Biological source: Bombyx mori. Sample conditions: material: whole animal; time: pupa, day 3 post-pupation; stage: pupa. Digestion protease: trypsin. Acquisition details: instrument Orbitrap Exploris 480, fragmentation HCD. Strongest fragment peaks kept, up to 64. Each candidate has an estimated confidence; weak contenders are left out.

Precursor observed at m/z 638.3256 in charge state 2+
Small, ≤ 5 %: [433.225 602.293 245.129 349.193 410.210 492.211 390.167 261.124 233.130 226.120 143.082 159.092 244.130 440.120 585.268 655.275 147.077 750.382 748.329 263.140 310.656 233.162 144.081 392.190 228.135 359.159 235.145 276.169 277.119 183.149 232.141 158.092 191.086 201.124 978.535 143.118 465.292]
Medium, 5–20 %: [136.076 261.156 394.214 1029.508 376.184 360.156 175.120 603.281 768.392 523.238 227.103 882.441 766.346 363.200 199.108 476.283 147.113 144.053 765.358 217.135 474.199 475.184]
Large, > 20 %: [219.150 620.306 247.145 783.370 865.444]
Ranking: {"FVFVYPFDNK": "confident"}
Formula: C65H86N12O15
Calculated monoisotopic mass: 1274.6336 Da
Share of listed intensity explained: 74%
Backbone bonds with an ion: 7 of 9
Cleavage: one end was not made by the enzyme
Fragment annotation:
| m/z | ion |
|---|---|
| 136.076 | imm. Y |
| 147.113 | y1 |
| 217.135 | internal PF-CO |
| 219.150 | a2 |
| 233.130 | internal YP-CO |
| 235.145 | internal VY-CO |
| 244.130 | y2-NH3 |
| 245.129 | internal PF |
| 247.145 | b2 |
| 261.124 | internal YP |
| 261.156 | y2 |
| 263.140 | internal VY |
| 310.656 | y5²⁺ |
| 359.159 | y3-NH3 |
| 360.156 | internal PFD |
| 376.184 | y3 |
| 392.190 | y6²⁺ |
| 394.214 | b3 |
| 410.210 | internal FVY |
| 474.199 | internal PFDN |
| 602.293 | y5-H2O |
| 603.281 | y5-NH3 |
| 620.306 | y5 |
| 765.358 | y6-H2O |
| 766.346 | y6-NH3 |
| 783.370 | y6 |
| 882.441 | y7 |
| 1029.508 | y8 |